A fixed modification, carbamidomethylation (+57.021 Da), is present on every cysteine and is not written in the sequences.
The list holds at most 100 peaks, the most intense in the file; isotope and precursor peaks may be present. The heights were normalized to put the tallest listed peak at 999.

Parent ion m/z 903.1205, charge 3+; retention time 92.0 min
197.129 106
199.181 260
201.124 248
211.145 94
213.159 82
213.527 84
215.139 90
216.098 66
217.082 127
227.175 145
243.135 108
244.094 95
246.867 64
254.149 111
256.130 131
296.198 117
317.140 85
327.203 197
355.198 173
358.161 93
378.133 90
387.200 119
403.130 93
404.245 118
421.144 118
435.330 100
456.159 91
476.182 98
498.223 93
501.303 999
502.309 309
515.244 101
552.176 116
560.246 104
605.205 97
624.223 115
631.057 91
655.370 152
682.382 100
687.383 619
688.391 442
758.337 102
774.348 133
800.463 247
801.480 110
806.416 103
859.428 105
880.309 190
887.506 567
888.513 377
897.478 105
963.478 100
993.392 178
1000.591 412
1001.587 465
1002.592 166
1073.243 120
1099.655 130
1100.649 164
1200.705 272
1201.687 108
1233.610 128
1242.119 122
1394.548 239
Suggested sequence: MSSDMAQELQDTGITVISLWPSAVK - 99%
Elemental formula: C117H191N29O40S2
Precursor error: +5.6 ppm
Explained intensity: 67%
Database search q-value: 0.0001
Interpreted peaks: internal IT-H2O at 197.129 | internal TV at 201.124 | internal VI at 213.159 | internal IT at 215.139 | internal QD-CO at 216.098 | internal DT at 217.082 | internal EL at 243.135 | internal QD at 244.094 | internal PSA at 256.130 | internal PSAV at 355.198 | b4-H2O at 403.130 | y4 at 404.245 | b4 at 421.144 | y5 at 501.303 | y5+i at 502.309 | b5 at 552.176 | b6-H2O at 605.205 | y6 at 687.383 | y6+i at 688.391 | y7 at 800.463 | b8 at 880.309 | y8 at 887.506 | y8+i at 888.513 | b9 at 993.392 | y9 at 1000.591 | y9+i at 1001.587 | y9+2i at 1002.592 | y10 at 1099.655 | y10+i at 1100.649 | y11 at 1200.705 | b13 at 1394.548

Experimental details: Proteins were cut into peptides with trypsin. MS/MS fragmentation: HCD.